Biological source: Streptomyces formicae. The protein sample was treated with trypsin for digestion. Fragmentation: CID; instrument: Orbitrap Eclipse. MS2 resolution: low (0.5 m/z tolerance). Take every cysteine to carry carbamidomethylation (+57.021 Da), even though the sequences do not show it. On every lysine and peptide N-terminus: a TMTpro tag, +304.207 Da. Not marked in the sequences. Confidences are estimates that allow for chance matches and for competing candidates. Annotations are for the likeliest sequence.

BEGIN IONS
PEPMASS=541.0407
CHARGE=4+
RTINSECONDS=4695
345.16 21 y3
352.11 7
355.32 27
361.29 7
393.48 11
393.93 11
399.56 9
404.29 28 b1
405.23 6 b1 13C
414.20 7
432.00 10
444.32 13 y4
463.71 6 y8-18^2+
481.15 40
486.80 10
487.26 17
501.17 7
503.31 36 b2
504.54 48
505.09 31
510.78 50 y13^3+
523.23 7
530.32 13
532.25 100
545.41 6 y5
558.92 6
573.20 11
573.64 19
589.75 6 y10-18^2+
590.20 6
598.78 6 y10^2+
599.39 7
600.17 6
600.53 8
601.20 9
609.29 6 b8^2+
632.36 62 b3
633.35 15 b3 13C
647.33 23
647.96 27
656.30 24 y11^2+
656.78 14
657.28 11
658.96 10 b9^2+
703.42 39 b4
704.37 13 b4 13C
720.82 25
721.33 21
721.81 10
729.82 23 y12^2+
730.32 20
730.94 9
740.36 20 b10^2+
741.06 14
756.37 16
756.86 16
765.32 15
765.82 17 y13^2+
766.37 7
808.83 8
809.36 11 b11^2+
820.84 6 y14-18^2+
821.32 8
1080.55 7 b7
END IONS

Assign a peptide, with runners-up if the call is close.
1. VVEAFDDHVYHTVIGR, confident, 99%